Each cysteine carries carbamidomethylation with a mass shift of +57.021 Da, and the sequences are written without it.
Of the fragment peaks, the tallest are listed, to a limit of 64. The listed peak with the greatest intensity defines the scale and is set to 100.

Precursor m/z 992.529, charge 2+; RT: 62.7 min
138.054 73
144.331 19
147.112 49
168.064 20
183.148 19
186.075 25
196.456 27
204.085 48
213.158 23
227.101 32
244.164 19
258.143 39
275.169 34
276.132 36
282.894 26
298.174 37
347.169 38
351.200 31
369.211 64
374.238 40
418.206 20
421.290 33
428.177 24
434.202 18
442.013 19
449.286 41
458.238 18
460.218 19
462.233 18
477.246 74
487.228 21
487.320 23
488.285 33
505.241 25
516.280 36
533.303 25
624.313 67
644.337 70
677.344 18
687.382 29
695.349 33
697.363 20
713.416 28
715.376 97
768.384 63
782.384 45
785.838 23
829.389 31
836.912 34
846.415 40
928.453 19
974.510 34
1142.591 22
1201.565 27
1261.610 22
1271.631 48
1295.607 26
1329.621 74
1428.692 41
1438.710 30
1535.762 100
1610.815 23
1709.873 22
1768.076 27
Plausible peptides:
  VLVHPPQAGQDEPELVQK (confidence 0.99)
Modified residues: none
Monoisotopic mass: 1983.0425 Da
Matched intensity: 29%
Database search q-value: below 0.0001
Organism: Sparus aurata
Precursor neutral mass: 1983.043 Da
Ions assigned: 147.112 = y_1, 213.158 = b_2, 258.143 = y_2-NH3, 275.169 = y_2, 374.238 = y_3, 421.290 = a_4, 449.286 = b_4, 487.320 = y_4, 713.416 = y_6, 768.384 = y_14++, 836.912 = y_15++, 1142.591 = b_11, 1271.631 = b_12, 1438.710 = y_13, 1535.762 = y_14, 1610.815 = b_15, 1709.873 = b_16

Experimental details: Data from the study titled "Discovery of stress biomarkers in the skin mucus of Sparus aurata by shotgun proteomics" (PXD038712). Species of origin: Sparus aurata. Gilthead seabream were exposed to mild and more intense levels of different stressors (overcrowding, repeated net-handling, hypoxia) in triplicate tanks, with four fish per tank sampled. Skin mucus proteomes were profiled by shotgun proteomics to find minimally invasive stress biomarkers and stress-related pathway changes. Recorded for this sample: material: skin mucus; treatment: hypoxia. The protein sample was treated with trypsin for digestion. Acquisition instrument: Q Exactive.